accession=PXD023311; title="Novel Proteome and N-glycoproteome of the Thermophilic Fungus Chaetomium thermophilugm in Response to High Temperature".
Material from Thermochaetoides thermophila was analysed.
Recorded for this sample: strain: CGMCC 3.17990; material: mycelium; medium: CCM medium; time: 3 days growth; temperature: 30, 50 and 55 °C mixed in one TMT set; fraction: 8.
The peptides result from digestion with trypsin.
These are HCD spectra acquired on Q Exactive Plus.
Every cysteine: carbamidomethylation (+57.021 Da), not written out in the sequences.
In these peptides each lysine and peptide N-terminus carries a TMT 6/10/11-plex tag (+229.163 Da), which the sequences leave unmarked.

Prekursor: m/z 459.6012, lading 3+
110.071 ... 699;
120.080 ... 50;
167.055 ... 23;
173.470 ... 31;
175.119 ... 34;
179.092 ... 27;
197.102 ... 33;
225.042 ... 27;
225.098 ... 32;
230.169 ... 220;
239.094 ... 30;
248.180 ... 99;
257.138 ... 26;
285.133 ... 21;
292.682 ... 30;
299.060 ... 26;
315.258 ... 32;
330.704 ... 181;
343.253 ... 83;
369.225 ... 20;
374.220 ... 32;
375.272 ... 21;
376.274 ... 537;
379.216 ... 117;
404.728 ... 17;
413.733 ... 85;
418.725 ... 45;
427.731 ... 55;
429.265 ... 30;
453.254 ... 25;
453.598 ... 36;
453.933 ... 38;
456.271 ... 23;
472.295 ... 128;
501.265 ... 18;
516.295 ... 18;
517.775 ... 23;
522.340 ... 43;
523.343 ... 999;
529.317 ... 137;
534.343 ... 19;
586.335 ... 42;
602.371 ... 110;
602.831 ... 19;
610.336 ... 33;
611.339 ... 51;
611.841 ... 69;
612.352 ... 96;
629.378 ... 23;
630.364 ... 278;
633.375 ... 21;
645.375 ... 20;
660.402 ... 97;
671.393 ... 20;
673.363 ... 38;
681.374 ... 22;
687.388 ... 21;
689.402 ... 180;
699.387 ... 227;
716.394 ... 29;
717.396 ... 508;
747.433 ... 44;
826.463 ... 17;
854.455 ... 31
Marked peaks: y2 (523.343), imm(H) (110.071), y1 (376.274), b5 (717.396), b4 (630.364), b5-H2O (699.387), cleaved tag (230.169), y3++ (330.704), a5 (689.402), b3 (529.317), b2 (472.295), a4 (602.371), y3 (660.402), b4-H2O (612.352), b1 (343.253), b6++ (427.731), imm(F) (120.080), b6-H2O++ (418.725), y4 (747.433), parent-H2O+++ isotope (453.933), parent-H2O+++ (453.598), int SH-CO (197.102), int SH (225.098), a1 (315.258), y4++ (374.220), b6 (854.455), int HF-CO (257.138), y6++ (453.254), y7++ (517.775), int HF (285.133), b7++ (501.265), a6 (826.463)
Leading candidate: LEGTSHFK - secure, 99%
Modifications: only the fixed ones
Mass error: -3.5 ppm
Intensity explained: 82%
Cleavages seen: 7 of 7
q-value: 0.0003
Source protein: UBA domain-containing protein (CTHT_0065230, G0SG67)
Position in protein: 663-670
Neutral mass: 1375.782 Da
Order not shown by the fragments: none